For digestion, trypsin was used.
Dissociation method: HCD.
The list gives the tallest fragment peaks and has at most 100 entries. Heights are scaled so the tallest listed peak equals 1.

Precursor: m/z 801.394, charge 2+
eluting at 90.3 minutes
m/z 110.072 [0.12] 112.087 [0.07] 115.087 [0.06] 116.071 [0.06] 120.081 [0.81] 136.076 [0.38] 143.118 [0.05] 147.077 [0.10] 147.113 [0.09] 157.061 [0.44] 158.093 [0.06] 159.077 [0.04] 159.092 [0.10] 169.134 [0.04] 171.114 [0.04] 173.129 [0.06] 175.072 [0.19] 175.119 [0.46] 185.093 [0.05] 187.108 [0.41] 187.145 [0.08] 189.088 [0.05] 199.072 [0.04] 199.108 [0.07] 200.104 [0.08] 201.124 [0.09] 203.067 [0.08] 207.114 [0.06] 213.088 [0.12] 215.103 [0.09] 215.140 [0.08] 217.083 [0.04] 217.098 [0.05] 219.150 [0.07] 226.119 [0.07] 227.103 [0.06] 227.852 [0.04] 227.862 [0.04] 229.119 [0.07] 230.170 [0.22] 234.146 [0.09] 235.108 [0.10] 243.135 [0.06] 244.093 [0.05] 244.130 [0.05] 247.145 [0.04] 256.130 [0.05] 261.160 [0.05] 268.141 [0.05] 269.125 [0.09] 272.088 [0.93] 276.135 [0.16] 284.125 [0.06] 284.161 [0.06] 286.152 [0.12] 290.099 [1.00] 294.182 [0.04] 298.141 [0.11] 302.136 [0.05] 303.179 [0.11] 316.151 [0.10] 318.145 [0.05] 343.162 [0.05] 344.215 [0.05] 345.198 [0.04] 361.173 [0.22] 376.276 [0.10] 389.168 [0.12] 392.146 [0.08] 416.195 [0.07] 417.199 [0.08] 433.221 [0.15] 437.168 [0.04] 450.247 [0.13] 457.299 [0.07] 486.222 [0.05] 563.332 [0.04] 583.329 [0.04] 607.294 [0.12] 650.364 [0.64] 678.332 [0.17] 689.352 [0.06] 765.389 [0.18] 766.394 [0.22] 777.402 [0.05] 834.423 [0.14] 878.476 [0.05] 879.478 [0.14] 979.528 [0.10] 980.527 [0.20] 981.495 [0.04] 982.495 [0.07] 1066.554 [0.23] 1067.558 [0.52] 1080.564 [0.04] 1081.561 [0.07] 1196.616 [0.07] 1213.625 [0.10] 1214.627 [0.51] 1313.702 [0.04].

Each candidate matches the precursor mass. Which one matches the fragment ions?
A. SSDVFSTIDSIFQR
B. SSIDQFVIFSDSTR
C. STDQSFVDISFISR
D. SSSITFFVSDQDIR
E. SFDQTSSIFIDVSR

Candidate A. Matched b and y ions per candidate: 13 for A, 2 for B, 2 for C, 2 for D and 2 for E.

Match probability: 0.99
Peak labels: imm(R-NH3) at 112.09, imm(F) at 120.08, a2 at 147.08, b2-H2O at 157.06, y1-NH3 at 158.09, SI-CO internal at 173.13, b2 at 175.07, y1 at 175.12, DV-CO internal at 187.11, TI-CO internal at 187.15, ST internal at 189.09, SI internal at 201.12, SD internal at 203.07, FS-CO internal at 207.11, DV internal at 215.10, TI internal at 215.14, FS-H2O internal at 217.10, VF-CO internal at 219.15, ID internal at 229.12, FS internal at 235.11, VF internal at 247.15, IF internal at 261.16, b3-H2O at 272.09, FQ internal at 276.14, SDV-H2O internal at 284.13, y2-NH3 at 286.15, b3 at 290.10, IDS-H2O internal at 298.14, SDV internal at 302.14, y2 at 303.18, IDS internal at 316.15, a4 at 361.17, b4 at 389.17, STID internal at 417.20, y3-NH3 at 433.22, y3 at 450.25, y4 at 563.33, y5 at 650.36, y6 at 765.39, y7 at 878.48, y8 at 979.53, y9 at 1066.55, y10 at 1213.63